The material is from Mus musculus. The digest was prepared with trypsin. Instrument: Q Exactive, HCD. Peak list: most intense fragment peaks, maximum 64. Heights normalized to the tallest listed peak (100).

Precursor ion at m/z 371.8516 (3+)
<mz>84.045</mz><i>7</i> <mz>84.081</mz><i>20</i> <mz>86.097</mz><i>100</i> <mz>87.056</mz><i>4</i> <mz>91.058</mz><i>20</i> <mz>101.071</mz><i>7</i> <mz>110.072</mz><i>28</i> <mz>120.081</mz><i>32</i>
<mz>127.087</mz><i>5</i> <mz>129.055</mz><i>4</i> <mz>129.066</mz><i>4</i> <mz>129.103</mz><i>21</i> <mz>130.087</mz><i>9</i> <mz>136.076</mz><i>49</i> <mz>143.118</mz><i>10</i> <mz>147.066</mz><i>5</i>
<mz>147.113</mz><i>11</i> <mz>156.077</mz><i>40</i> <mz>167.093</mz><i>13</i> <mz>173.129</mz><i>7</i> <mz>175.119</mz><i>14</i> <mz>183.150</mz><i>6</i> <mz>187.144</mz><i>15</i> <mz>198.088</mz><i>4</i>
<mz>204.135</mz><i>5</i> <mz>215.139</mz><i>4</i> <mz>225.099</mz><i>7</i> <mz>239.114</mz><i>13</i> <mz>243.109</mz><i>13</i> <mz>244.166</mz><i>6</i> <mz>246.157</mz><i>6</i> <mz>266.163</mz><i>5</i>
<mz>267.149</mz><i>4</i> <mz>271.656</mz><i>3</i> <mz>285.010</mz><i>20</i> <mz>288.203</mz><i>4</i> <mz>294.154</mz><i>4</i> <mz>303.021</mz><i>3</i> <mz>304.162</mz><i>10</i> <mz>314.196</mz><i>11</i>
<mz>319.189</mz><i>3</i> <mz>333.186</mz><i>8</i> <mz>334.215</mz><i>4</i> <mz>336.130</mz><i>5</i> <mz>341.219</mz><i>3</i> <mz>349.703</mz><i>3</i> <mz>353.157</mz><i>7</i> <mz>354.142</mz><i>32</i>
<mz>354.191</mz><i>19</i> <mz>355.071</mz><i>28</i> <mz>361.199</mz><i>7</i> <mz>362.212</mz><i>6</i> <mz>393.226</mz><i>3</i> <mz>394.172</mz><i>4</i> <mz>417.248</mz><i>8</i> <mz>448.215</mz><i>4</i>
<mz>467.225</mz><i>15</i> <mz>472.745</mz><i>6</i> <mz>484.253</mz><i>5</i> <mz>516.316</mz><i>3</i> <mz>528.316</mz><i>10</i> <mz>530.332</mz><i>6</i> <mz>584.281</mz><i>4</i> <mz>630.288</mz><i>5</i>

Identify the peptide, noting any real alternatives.
#1 THDLYIQSH [99%]

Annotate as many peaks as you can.
immonium Q-NH3 at 84.045 | immonium L/I at 86.097 | immonium Q at 101.071 | immonium H at 110.072 | immonium Y at 136.076 | y1 at 156.077 | y2-H2O at 225.099 | b2 at 239.114 | y2 at 243.109 | b3-H2O at 336.130 | y3-H2O at 353.157 | b3 at 354.142 | b4 at 467.225 | y4 at 484.253 | b5 at 630.288